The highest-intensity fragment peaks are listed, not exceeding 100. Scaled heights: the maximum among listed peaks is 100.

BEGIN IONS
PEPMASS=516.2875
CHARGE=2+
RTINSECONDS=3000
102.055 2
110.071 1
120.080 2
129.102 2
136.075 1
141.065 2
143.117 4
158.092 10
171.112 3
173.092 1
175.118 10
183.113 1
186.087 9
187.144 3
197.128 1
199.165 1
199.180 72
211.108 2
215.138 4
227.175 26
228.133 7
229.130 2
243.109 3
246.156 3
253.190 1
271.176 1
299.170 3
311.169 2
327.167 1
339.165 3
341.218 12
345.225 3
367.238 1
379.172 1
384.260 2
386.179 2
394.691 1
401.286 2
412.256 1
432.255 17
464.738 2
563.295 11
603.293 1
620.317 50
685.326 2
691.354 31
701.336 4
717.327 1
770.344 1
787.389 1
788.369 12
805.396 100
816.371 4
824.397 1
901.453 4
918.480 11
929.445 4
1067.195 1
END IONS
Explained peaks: 175.12 = y1 | 246.16 = y2 | 345.23 = y3 | 432.26 = y4 | 563.30 = y5 | 620.32 = y6 | 691.35 = y7 | 805.40 = y8 | 918.48 = y9 | 227.18 = b2 | 341.22 = b3 | 412.26 = b4 | 158.09 = y1-17 | 229.13 = y2-17 | 603.29 = y6-17 | 787.39 = y8-18 | 788.37 = y8-17 | 394.69 = y8-17^2 | 901.45 = y9-17 | 199.18 = a2 | 384.26 = a4 | 143.12 = VA-28 internal | 171.11 = VA internal | 186.09 = NA internal | 228.13 = LN internal | 243.11 = NAG internal | 299.17 = LNA internal
Possible sequences: {"LLNAGMSVAR": "near certain"}
Mods: none
Chemical formula: C43H78N14O13S
Matched intensity: 87%
Bond coverage: 9 of 9
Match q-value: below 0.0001
Residues whose order the peaks leave open: none

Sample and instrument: The sample was sourced from Marchantia polymorpha. Sample conditions: run type: fraction series; material: thallus with rhizoids; pooled conditions: Tak-1, Tak-2, Mpfer-1, Mpmri-1; extract: strong cation exchange fractionation; fraction: SCX fraction 8. The digesting enzyme was trypsin. Note that the data were acquired on Q Exactive Plus with HCD fragmentation.